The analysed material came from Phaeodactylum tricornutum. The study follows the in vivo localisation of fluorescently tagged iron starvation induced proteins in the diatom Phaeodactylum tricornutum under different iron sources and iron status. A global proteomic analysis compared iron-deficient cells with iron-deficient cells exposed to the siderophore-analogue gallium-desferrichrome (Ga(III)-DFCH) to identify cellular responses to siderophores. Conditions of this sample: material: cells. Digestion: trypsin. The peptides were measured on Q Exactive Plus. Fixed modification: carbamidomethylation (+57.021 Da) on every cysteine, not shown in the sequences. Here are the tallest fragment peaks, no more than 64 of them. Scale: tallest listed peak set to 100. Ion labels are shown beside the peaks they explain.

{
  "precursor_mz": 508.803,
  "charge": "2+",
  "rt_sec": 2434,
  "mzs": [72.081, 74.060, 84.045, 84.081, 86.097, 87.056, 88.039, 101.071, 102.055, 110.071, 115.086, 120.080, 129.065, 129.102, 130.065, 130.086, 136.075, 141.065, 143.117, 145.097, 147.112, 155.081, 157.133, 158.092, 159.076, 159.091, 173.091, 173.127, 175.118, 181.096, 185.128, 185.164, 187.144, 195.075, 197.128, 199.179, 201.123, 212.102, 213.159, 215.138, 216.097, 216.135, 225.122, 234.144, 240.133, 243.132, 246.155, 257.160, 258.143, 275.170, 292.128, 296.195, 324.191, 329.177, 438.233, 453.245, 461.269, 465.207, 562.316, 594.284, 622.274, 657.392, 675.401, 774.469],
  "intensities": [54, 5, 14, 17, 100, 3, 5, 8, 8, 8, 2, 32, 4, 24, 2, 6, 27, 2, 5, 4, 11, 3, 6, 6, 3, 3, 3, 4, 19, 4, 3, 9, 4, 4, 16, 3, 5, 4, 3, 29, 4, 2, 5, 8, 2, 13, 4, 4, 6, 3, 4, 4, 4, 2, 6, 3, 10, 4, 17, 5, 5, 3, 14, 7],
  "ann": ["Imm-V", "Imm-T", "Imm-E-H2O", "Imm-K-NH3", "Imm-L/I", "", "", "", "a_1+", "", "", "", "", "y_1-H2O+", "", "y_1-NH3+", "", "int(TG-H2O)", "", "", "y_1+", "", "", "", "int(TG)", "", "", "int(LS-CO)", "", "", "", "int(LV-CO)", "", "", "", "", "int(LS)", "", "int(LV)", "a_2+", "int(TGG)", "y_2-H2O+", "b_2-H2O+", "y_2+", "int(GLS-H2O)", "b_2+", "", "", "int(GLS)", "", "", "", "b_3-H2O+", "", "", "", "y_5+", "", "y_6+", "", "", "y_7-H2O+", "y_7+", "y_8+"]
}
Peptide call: ELVLTGGLSK (high, 99%)
Modified residues: none; Elemental formula: C45H81N11O15; Calculated mass: 1015.5914 Da; Cleavages seen: 6 of 9; Protein: Glycerol kinase (PTTT1_LOCUS672, A0A8J9T3Z5); Position in protein: 417-426; Species: Phaeodactylum tricornutum; Observed mass: 1015.591 Da